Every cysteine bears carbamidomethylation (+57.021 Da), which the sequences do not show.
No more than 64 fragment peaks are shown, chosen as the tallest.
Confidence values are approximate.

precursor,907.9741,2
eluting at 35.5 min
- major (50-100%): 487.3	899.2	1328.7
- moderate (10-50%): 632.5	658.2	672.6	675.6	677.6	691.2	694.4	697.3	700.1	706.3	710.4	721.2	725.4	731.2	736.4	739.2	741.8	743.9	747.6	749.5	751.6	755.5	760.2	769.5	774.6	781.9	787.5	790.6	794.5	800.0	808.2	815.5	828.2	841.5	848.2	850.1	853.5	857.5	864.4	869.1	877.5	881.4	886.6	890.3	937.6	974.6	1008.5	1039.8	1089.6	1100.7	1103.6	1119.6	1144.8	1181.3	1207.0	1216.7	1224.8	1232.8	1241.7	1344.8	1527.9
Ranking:
- IAERELEQMLDAQIR	firm, 99%
PTMs: none
Elemental formula: C76H131N23O26S
Calculated mass: 1813.9356 Da
Precursor mass error: -1.1 ppm
Intensity explained: 28%
Bonds covered: 7 of 14
Order not fixed by the main ion series: I1-E3, R4-E5, Q8-M9, L10-D11, A12-Q13, I14-R15
Interpreted peaks: y4 487.3, y8 974.6, y9 1103.6, y10 1216.7, y12^2 751.6, b7 841.5, b9 1100.7, b11 1328.7, b13 1527.9, b6-18 694.4, precursor-18^2 899.2

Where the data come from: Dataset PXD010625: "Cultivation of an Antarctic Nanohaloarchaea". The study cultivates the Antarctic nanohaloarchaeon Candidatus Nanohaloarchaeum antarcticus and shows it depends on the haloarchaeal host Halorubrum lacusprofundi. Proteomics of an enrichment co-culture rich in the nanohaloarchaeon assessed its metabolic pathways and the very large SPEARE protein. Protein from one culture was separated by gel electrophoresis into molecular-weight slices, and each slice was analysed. Recorded for this sample: run type: fraction series; organism: Candidatus Nanohaloarchaeum antarcticus with Halorubrum lacusprofundi (enrichment co-culture); material: cells (whole cell protein extract); extract: SDS-PAGE gel slice, in-gel trypsin digest; fraction: gel slice 95-175 kDa. Digestion: trypsin. MS instrument: Orbitrap Fusion Lumos. The fragment scans are low resolution (about ±0.5 m/z).